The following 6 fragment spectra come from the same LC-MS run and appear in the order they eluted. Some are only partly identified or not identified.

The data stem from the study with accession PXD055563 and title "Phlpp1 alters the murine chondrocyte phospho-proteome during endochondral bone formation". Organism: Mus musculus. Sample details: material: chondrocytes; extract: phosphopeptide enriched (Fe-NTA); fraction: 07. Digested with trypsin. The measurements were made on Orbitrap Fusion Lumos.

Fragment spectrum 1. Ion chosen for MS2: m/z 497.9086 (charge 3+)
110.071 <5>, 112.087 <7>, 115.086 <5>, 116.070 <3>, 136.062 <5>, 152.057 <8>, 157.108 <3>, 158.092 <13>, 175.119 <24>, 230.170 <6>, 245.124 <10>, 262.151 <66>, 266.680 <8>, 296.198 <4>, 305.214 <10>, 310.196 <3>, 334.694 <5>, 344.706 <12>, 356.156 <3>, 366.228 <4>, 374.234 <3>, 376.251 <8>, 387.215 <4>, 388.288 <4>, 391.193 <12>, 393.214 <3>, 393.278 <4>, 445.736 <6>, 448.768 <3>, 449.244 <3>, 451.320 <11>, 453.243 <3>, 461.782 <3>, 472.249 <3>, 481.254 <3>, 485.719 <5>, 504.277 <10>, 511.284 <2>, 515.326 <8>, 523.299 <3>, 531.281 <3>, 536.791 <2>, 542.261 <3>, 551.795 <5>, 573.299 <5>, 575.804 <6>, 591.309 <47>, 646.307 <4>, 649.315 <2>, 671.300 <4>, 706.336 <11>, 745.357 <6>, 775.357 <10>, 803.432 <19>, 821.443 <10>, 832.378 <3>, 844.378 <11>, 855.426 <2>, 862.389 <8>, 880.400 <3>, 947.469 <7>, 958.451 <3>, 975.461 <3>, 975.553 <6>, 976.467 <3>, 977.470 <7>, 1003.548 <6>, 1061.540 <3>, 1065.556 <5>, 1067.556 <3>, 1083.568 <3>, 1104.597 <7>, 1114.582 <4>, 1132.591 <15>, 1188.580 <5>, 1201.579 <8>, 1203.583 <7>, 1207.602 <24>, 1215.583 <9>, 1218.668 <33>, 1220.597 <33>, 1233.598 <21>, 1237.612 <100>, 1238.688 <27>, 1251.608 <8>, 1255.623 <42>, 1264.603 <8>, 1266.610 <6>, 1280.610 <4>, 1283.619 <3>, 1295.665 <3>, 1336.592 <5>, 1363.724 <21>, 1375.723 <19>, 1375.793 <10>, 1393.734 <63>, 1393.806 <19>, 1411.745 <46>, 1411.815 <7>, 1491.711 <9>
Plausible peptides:
  [TMTpro]-ARSS[Phospho]DSLESR 95%
  [TMTpro]-ARS[Phospho]SDSLESR 5%
PTMs: a TMTpro tag on the N-terminus and phosphorylation on S4 | Protein's organism: Mus musculus | Measured neutral mass: 1490.704 Da | Order not shown by the fragments: none
Peaks accounted for for the first candidate:
R-17 immonium 112.087
y1-18 157.108
y1-17 158.092
y1 175.119
y2-17 245.124
y2 262.151
b2(2+) 266.680
cleaved tag 305.214
b3(2+) 310.196
b4-98(2+) 344.706
b1 376.251
y3 391.193
b6-98(2+) 445.736
b6-18(2+) 485.719
y4 504.277
b2-17 515.326
b7-18(2+) 542.261
y5-18 573.299
y5 591.309
y6 706.336
y7-98 775.357
b5-98 803.432
y8-98 862.389
b7-98 1003.548
b8-98 1132.591
prec 1491.711

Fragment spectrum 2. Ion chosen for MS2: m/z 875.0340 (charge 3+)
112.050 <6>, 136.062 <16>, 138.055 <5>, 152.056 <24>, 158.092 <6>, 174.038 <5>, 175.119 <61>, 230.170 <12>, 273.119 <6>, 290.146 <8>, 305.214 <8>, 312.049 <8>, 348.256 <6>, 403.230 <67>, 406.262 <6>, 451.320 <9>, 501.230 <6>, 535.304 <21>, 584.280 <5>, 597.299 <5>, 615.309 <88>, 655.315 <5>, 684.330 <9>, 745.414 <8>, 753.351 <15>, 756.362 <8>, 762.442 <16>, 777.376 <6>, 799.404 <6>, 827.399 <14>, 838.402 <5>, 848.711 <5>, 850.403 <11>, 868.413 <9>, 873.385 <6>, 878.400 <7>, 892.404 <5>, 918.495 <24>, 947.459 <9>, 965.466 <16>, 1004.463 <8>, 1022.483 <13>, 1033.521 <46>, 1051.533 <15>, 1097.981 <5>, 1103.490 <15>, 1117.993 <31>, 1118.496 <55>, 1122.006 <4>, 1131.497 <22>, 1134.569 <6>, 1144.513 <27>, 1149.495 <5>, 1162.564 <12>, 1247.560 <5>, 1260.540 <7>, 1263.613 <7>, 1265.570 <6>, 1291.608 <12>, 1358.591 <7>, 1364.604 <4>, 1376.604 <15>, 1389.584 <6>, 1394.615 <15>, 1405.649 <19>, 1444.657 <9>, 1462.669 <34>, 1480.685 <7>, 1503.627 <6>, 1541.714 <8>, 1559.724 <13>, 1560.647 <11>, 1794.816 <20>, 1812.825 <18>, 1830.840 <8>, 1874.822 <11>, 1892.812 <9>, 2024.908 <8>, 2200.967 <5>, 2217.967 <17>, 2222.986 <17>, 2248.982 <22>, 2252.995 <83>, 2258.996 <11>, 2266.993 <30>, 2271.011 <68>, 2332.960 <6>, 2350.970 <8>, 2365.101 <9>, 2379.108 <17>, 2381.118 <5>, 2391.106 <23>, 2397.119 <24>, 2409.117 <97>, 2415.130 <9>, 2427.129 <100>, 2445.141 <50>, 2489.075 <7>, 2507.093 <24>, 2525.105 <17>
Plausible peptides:
  [TMTpro]-TEARS[Phospho]SDEENGPPSS[Phospho]PDLDR 60%
  [TMTpro]-TEARSS[Phospho]DEENGPPSS[Phospho]PDLDR 35%
Protein's organism: Mus musculus | Measured neutral mass: 2622.080 Da
Peaks accounted for for the first candidate:
y1-17 158.092
y1 175.119
y2-17 273.119
y2 290.146
cleaved tag 305.214
y3 403.230
b1 406.262
y4-17 501.230
b2 535.304
y5-18 597.299
y5 615.309
y6-98 684.330
b4-17 745.414
b4 762.442
y8-98 868.413
b6-98 918.495
y9-98 965.466
y10-98 1022.483
b7-98 1033.521
b18-98(2+) 1118.496
b7 1131.497
b8-98 1162.564
b8 1260.540
y12-98 1265.570
b9-98 1291.608
b9 1389.584
y13-98 1394.615
b10-98 1405.649
b11-98 1462.669
b10 1503.627
b12-98 1559.724
b11 1560.647

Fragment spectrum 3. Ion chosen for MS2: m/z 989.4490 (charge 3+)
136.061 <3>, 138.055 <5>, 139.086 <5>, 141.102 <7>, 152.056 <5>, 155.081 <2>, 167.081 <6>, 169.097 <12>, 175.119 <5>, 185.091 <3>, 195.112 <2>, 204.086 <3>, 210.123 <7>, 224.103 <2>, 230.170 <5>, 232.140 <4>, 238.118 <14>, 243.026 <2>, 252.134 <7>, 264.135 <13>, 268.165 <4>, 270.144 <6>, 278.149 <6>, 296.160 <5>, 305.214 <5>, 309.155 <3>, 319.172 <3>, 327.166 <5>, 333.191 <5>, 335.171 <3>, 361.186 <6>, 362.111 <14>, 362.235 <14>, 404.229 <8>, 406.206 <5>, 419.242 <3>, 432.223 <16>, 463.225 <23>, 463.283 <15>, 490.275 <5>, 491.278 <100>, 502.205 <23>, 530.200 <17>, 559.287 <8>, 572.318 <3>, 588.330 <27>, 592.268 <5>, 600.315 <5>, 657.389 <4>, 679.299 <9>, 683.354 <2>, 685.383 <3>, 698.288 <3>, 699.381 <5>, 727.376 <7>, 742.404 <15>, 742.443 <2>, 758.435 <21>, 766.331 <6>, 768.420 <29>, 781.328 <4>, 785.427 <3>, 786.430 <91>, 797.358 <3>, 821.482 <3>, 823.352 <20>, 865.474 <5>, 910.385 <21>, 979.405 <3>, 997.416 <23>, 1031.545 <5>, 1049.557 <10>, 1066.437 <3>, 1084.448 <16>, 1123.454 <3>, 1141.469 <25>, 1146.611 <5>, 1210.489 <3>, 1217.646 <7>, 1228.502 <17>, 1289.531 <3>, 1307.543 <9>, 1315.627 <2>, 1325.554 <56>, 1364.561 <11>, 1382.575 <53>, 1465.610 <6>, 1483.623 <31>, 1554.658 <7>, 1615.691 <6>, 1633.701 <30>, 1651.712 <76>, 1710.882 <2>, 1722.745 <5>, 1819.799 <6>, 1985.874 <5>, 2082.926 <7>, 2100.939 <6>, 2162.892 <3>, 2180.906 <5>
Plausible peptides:
  [TMTpro]-GEPPTPPS[Phospho]PAPATGPSGSSSGSSEGSSGR 98%
PTMs: a TMTpro tag on the N-terminus and phosphorylation on S8 | Protein's organism: Mus musculus | Measured neutral mass: 2965.325 Da | Order not shown by the fragments: P6-S8
Peaks accounted for:
internal PA-28 141.102
internal GP 155.081
internal PS-18 167.081
internal PA 169.097
y1 175.119
internal PS 185.091
internal PP 195.112
y2 232.140
internal PAT-18 252.134
internal PAT 270.144
internal PPT-18 278.149
internal PPT 296.160
cleaved tag 305.214
y3 319.172
internal PATG 327.166
internal PPS[Phospho] 362.111
b1 362.235
y4 406.206
y5 463.225
a2 463.283
b2 491.278
internal PPS[Phospho]PA 530.200
b3 588.330
y6 592.268
a4 657.389
y7 679.299
b4 685.383
a5 758.435
y8 766.331
b5-18 768.420
b5 786.430
y9 823.352
b6-18 865.474
y10 910.385
y11-18 979.405
y11 997.416
b8-98 1049.557
y12-18 1066.437
y12 1084.448
y13-18 1123.454
y13 1141.469
b9-98 1146.611
y14-18 1210.489
b10-98 1217.646
y14 1228.502
y15-18 1307.543
b10 1315.627
y15 1325.554
y16-18 1364.561
y16 1382.575
y17-18 1465.610
y17 1483.623
y18 1554.658
y19-18 1633.701
y19 1651.712
y20 1722.745
y21 1819.799
y23-98 1985.874
y24-98 2082.926
y24-18 2162.892
y24 2180.906

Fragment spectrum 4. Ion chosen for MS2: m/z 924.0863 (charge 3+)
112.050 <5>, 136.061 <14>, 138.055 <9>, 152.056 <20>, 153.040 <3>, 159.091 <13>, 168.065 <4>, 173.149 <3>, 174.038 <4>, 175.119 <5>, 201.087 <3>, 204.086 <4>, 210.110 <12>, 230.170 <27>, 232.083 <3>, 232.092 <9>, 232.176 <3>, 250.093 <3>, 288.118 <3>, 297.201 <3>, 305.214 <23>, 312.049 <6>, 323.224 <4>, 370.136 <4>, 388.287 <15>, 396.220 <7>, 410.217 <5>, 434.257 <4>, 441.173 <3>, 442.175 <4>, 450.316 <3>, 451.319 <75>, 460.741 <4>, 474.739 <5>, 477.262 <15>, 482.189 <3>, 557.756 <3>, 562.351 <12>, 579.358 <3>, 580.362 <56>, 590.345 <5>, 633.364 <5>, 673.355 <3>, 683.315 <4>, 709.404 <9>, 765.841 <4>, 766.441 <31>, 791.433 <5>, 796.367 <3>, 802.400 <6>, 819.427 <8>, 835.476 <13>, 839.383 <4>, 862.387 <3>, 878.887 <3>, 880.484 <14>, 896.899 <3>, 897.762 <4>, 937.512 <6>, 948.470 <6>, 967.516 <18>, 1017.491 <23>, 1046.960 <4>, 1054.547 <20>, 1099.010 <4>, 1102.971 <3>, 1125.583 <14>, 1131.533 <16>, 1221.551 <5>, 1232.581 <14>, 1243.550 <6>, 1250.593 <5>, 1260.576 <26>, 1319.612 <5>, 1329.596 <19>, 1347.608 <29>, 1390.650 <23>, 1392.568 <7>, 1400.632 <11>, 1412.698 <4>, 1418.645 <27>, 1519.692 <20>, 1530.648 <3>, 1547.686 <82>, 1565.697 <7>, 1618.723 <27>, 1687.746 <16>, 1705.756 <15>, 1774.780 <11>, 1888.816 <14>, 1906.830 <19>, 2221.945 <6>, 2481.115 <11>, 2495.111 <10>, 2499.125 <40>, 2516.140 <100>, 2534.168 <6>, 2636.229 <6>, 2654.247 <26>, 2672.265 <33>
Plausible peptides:
  [TMTpro]-GDRGEES[Phospho]NESAEASSNWEK[TMTpro] 98%
PTMs: a TMTpro tag on the N-terminus, phosphorylation on S7 and a TMTpro tag on K19 | Protein's organism: Mus musculus | Measured neutral mass: 2769.237 Da | Order not shown by the fragments: G1-D2, G4-E5, S7-E9, S10-E12
Peaks accounted for:
W immonium 159.091
internal AE 201.087
internal ESA 288.118
cleaved tag 305.214
b5(2+) 410.217
y1 451.319
b6(2+) 474.739
b2 477.262
y2-18 562.351
y2 580.362
b3 633.364
b4-17 673.355
y3 766.441
a5 791.433
b5-17 802.400
b5 819.427
y4 880.484
b15-98(2+) 896.899
b6 948.470
y5 967.516
b7-98 1017.491
b17-98(2+) 1046.960
y6 1054.547
y7 1125.583
b8-98 1131.533
b9-98 1260.576
b10-98 1347.608
y10 1412.698
b11-98 1418.645
b12-98 1547.686
b13-98 1618.723
b14-98 1705.756
b16-98 1906.830
b18-98 2221.945

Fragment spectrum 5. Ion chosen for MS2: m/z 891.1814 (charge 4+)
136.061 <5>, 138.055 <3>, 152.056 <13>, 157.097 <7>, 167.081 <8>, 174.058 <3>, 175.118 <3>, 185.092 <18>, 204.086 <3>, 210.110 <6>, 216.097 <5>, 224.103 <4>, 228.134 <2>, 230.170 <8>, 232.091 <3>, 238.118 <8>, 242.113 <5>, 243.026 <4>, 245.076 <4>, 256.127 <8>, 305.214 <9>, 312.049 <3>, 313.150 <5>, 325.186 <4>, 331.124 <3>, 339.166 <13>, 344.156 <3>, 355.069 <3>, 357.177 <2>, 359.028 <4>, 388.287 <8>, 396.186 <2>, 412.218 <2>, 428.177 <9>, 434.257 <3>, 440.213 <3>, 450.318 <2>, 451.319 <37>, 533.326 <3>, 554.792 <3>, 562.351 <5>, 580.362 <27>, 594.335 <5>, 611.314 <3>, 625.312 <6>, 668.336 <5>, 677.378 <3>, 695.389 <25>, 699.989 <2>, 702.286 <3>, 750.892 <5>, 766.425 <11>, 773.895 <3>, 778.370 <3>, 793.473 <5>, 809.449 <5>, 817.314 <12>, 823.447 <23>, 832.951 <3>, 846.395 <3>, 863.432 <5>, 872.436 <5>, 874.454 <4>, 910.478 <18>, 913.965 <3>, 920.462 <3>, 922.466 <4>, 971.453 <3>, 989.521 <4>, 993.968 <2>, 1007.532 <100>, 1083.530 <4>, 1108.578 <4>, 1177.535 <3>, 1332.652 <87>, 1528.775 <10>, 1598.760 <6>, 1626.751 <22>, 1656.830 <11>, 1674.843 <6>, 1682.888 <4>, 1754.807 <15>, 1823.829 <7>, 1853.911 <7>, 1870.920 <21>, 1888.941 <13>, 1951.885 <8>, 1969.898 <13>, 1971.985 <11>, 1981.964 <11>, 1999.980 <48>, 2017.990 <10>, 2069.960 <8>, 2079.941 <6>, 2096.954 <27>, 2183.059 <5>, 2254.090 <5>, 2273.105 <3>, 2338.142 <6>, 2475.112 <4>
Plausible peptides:
  [Acetyl]-MEEGGRDK[TMTpro]T[Phospho]PVQSQQPSATTPSGADEK[TMTpro] 98%
PTMs: acetylation on the N-terminus, a TMTpro tag on K8, phosphorylation on T9 and a TMTpro tag on K27 | Protein's organism: Mus musculus | Measured neutral mass: 3560.696 Da | Order not shown by the fragments: E2-R6, T9-V11, S13-Q14, P16-T19
Peaks accounted for:
internal PS-28 157.097
internal PS-18 167.081
b1 174.058
internal PS 185.092
internal QS 216.097
internal PSG-18 224.103
internal VQ 228.134
internal PSA-18 238.118
internal PSG 242.113
internal DE 245.076
internal PSA 256.127
cleaved tag 305.214
internal QPS 313.150
internal PVQ 325.186
internal SGAD 331.124
internal QSQ 344.156
internal PSAT 357.177
internal PVQS 412.218
internal PSGAD 428.177
y1 451.319
y8(2+) 554.792
y2-18 562.351
y2 580.362
b8(2+) 625.312
internal PVQSQQ 668.336
y3-18 677.378
y3 695.389
b15(3+) 699.989
b6 702.286
y4 766.425
b7 817.314
y5 823.447
b13-98(2+) 872.436
y6 910.478
y7-18 989.521
y7 1007.532
y8 1108.578
b9-98 1332.652
b11-98 1528.775
a11 1598.760
b11 1626.751
b12-98 1656.830
b12 1754.807
b13-18 1823.829
b14-18 1951.885
b14 1969.898
b15-98 1999.980
y17-17 2017.990
b15-18 2079.941

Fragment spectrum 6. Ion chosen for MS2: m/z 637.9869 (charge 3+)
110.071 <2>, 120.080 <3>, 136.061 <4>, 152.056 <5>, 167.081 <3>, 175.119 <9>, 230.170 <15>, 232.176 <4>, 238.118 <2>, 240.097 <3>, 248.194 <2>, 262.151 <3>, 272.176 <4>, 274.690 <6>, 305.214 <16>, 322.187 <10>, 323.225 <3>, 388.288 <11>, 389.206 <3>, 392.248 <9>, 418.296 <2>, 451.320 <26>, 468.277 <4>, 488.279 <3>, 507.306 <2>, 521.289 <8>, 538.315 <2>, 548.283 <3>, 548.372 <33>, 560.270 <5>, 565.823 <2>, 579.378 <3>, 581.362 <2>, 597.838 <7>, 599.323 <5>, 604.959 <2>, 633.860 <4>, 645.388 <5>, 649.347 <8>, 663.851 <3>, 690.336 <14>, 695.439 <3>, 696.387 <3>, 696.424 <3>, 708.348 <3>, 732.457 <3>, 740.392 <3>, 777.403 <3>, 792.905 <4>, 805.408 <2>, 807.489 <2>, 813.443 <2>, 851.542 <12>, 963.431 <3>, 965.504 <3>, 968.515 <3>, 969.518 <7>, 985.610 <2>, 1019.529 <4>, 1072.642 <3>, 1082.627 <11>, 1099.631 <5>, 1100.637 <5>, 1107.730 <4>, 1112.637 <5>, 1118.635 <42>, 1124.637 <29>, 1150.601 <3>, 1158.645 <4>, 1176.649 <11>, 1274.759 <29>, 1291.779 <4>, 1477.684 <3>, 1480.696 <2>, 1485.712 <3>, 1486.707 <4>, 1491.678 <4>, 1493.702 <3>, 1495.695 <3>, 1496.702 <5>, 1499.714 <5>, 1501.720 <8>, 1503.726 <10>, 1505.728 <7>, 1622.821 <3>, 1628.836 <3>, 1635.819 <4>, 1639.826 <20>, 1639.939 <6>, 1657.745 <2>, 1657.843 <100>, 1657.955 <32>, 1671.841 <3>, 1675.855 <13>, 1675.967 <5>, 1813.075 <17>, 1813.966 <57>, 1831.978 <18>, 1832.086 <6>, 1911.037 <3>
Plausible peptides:
  [TMTpro]-GGS[Phospho]SDGTDRFPK[TMTpro] 90%
  [TMTpro]-GGSS[Phospho]DGTDRFPK[TMTpro] 5%
PTMs: a TMTpro tag on the N-terminus, phosphorylation on S3 and a TMTpro tag on K12 | Protein's organism: Mus musculus | Measured neutral mass: 1910.939 Da | Order not shown by the fragments: G1-G2, S4-D5, G6-D8
Peaks accounted for for the first candidate:
F immonium 120.080
y2(2+) 274.690
cleaved tag 305.214
y1 451.320
b3-98 488.279
y2 548.372
b9-98(2+) 560.270
y9(2+) 663.851
b5-98 690.336
y3 695.439
y4 851.542
b8-98 963.431
y7 1124.637
y10 1493.702